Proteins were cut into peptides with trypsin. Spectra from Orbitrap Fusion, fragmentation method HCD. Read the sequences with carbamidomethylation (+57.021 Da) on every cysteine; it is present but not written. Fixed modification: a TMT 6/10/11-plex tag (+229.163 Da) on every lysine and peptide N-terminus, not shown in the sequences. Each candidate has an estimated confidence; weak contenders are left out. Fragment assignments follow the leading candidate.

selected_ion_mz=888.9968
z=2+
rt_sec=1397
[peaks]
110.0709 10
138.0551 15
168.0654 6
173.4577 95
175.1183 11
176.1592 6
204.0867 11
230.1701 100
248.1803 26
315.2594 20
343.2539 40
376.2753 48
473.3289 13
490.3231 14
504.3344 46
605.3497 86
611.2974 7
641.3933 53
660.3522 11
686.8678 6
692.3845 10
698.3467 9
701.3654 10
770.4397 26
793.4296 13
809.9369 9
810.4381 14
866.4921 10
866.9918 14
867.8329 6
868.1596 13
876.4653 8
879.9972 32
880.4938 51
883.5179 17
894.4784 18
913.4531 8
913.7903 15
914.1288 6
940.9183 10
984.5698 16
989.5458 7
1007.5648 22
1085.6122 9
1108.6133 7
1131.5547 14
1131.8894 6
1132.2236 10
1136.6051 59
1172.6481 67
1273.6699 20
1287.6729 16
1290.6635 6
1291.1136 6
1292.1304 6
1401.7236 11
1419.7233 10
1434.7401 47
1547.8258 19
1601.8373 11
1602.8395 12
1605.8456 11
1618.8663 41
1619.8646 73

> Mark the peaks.
110.0709 is imm(H), 230.1701 is whole tag, 315.2594 is a1, 343.2539 is b1, 376.2753 is y1, 490.3231 is b2, 504.3344 is y2, 605.3497 is b3, 641.3933 is y3, 692.3845 is b4, 701.3654 is b10++, 770.4397 is y4, 793.4296 is b5, 866.4921 is y5-NH3, 876.4653 is b6-H2O, 879.9972 is precursor-H2O++, 880.4938 is precursor-NH3++, 883.5179 is y5, 894.4784 is b6, 984.5698 is y6, 989.5458 is b7-H2O, 1007.5648 is b7, 1085.6122 is y7, 1108.6133 is a8, 1136.6051 is b8, 1172.6481 is y8, 1273.6699 is b9, 1287.6729 is y9, 1401.7236 is b10, 1434.7401 is y10

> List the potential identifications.
LFDSTTLEHQK
Est. probability: 99%

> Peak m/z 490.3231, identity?
That peak, m/z 490.3231, is b2: the first 2 residues (LF), charge 1+.

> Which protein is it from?
Eukaryotic translation initiation factor 3 subunit I (EIF3I, Q13347), residues 214 to 224.